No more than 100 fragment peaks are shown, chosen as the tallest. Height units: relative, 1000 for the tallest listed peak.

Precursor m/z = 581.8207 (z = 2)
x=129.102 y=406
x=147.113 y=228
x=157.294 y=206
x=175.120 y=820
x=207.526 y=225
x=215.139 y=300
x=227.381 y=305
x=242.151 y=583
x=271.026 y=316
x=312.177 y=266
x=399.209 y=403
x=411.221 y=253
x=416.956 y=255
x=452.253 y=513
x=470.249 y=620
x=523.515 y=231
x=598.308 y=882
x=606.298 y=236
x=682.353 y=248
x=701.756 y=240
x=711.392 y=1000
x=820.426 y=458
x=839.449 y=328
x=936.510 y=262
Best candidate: (pyro)-QVLQLQASHR
Confidence in the match: confident, 99%
Calculated monoisotopic mass: 1161.6255 Da
Precursor error: +1.2 ppm
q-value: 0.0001
Protein: Ribosome-binding protein 1 (RRBP1, Q9P2E9)
Taxon: Homo sapiens
Order taken from the database: Q1-L3
Ions assigned: 175.12: y1; 312.18: y2; 399.21: y3; 470.25: y4; 598.31: y5; 711.39: y6; 839.45: y7; 452.25: b4; 411.22: y7-H2O(2+); 242.15: internal LQ

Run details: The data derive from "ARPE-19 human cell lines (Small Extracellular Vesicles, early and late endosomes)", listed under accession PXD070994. The sample material stems from Homo sapiens. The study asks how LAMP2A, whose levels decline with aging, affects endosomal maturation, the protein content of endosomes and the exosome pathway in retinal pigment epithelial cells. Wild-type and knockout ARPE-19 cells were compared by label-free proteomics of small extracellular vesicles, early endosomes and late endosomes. The sample: strain: ARPE-19; material: late endosomes; genotype: wild type. The digesting enzyme was trypsin. Measurements were performed with Q Exactive HF as the instrument.